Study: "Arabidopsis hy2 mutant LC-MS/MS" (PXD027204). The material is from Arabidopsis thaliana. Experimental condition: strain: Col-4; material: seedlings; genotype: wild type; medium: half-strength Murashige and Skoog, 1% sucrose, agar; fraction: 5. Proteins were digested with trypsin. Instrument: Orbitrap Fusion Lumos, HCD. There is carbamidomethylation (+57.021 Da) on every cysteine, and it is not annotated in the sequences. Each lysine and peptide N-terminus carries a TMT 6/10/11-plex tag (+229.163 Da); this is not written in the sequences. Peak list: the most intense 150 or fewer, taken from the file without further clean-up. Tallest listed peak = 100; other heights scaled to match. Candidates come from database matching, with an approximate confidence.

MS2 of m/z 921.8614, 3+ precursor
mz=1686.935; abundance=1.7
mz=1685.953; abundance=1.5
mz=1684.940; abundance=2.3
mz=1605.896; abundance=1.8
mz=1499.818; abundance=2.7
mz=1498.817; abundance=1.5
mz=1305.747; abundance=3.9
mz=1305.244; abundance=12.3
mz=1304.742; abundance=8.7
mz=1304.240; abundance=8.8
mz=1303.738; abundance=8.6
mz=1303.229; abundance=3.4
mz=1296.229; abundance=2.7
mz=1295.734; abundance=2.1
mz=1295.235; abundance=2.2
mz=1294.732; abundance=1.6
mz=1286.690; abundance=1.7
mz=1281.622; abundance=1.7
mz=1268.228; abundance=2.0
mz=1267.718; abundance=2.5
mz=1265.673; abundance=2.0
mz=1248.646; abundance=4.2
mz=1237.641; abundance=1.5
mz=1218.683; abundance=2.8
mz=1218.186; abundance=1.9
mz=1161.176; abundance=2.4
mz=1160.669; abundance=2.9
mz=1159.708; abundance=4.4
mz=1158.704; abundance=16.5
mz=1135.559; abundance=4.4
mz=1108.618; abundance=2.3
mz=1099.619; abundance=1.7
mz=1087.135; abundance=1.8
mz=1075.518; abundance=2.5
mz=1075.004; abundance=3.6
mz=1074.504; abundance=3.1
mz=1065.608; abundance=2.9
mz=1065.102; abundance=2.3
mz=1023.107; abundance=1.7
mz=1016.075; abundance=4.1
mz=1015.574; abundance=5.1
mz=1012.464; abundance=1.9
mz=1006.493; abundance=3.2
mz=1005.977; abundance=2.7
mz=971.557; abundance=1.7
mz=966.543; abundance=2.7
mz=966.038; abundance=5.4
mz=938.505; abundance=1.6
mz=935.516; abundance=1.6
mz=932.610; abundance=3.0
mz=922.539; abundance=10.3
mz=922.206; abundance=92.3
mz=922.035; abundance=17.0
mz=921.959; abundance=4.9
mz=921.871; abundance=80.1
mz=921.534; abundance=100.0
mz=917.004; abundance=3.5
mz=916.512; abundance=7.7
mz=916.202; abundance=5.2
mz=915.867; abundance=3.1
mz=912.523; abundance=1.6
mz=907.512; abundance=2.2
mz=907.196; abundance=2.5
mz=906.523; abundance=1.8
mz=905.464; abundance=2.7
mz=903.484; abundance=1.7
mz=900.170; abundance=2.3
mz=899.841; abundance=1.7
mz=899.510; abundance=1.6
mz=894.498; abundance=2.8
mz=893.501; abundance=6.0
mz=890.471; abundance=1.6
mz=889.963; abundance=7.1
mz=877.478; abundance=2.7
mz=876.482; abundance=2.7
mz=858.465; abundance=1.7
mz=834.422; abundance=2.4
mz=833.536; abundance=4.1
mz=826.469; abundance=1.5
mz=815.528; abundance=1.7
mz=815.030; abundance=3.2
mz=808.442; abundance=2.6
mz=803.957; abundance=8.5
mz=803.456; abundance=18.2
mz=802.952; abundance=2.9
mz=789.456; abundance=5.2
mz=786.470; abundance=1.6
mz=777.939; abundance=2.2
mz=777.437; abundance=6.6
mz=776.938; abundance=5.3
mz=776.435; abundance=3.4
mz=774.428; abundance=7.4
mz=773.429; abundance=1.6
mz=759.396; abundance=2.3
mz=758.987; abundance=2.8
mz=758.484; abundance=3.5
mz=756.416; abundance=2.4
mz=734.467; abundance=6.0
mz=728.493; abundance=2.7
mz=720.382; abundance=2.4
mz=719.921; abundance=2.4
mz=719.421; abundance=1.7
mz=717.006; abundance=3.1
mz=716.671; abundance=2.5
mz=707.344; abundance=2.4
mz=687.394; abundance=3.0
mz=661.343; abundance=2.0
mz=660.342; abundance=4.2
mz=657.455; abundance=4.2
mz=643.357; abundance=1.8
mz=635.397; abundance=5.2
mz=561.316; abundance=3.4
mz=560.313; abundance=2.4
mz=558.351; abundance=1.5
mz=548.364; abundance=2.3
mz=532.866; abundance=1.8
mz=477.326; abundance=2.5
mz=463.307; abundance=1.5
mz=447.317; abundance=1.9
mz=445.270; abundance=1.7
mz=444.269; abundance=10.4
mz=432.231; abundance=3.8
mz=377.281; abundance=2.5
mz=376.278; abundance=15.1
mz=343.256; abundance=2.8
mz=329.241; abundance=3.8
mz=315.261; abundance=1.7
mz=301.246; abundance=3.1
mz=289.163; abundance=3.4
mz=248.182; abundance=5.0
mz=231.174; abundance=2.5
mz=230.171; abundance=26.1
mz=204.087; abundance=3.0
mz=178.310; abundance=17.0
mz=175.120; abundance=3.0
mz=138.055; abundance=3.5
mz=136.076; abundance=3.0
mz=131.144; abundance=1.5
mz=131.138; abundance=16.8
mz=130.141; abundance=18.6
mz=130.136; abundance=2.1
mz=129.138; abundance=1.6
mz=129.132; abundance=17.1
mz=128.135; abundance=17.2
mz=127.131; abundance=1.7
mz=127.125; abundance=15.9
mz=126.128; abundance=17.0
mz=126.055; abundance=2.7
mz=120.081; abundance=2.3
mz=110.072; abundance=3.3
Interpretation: VDFENATEIKPEVVVSATK (0.99)
Formula: C116[13C]12H210N25[15N]3O38 | Calculated mass: 2762.5674 Da | Precursor mass error: -1.8 ppm | Matched intensity: 56% | Backbone bonds with an ion: 16 of 18 | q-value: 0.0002 | Measured neutral mass: 2762.562 Da | Order not fixed by the main ion series: T7-E8, P11-E12
Matched peaks: 376.28 y1, 477.33 y2, 548.36 y3, 635.40 y4, 734.47 y5, 833.54 y6, 932.61 y7, 1158.70 y9, 758.48 y10++, 815.03 y11++, 1087.14 y16++, 1160.67 y17++, 1218.19 y18++, 329.24 b1, 444.27 b2, 720.38 b4, 834.42 b5, 905.46 b6, 1135.56 b8, 1248.65 b9, 1605.90 b10, 803.46 b10++, 916.51 b12++, 966.04 b13++, 1015.57 b14++, 1065.10 b15++, 1108.62 b16++, 1684.94 b11-H2O, 1099.62 b16-H2O++, 301.25 a1, 915.87 precursor-H2O+++, 921.87 precursor+++, 120.08 imm(F), 230.17 whole tag, 126.13 reporter ion, 127.13 reporter ion, 127.13 reporter ion, 128.14 reporter ion, 129.13 reporter ion, 129.14 reporter ion, 130.14 reporter ion, 130.14 reporter ion, 131.14 reporter ion, 131.14 reporter ion, 231.17 whole tag isotope, 377.28 y1 isotope, 445.27 b2 isotope, 758.99 y10++ isotope, 803.96 b10++ isotope, 815.53 y11++ isotope, 916.20 precursor-H2O+++ isotope, 922.21 precursor+++ isotope, 922.54 precursor+++ 2nd isotope, 966.54 b13++ isotope, 1016.08 b14++ isotope, 1065.61 b15++ isotope, 1159.71 y9 isotope, 1161.18 y17++ isotope, 1218.68 y18++ isotope, 1685.95 b11-H2O isotope